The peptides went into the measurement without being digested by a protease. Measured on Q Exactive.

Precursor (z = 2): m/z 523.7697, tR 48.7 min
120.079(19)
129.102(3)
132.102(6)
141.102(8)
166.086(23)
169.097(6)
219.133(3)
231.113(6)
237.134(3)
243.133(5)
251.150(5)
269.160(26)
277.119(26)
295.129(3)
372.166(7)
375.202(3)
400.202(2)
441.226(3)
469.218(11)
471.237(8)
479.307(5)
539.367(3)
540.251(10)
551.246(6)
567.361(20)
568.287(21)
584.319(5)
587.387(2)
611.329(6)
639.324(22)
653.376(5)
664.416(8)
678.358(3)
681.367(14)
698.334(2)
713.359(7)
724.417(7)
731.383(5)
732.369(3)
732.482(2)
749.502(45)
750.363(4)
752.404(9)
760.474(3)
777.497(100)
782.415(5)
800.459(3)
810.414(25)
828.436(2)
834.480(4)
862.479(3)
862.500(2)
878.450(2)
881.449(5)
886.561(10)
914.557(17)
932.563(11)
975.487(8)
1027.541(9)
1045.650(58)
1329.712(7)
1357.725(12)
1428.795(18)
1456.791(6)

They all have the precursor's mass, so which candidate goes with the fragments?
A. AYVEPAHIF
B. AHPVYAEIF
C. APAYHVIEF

APAYHVIEF (C). Tally of matched b and y ions: 6 for A, 6 for B and 10 for C.

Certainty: secure, 99%
Matched peaks: 166.086 y1; 295.129 y2; 878.450 y7; 975.487 y8; 169.097 b2; 540.251 b5; 639.324 b6; 752.404 b7; 881.449 b8; 441.226 b8^2+; 277.119 y2-H2O; 141.102 a2; 611.329 a6; 724.417 a7; 372.166 internal AYH; 469.218 internal PAYH; 471.237 internal AYHV; 568.287 internal PAYHV; 681.367 internal PAYHVI; 120.079 immonium F
Probably mixed in: RPSLLPLHL (2+), giving 132.102 y1; 269.160 y2; 567.361 b5; 664.416 b6; 777.497 b7; 914.557 b8